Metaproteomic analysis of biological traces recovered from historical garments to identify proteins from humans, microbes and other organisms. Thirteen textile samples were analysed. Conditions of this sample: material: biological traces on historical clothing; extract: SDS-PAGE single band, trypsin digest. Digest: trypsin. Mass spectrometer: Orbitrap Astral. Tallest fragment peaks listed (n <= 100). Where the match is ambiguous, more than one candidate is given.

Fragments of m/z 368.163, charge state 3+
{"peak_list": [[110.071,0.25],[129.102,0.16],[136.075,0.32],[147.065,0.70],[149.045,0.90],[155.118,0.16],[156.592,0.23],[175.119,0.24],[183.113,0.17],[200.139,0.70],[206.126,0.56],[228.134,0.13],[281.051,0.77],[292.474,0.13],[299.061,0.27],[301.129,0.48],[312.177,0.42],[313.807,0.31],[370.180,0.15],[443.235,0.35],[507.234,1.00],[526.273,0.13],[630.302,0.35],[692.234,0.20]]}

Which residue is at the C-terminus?
Arginine, R.

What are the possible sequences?
YHM(ox)EDVHR [99%]

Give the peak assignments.
110.071 (H immonium), 136.075 (Y immonium), 156.592 (y2 2+), 175.119 (y1), 206.126 (y3 2+), 301.129 (b2), 312.177 (y2), 313.807 (y7 3+), 526.273 (y4), 692.234 (b5)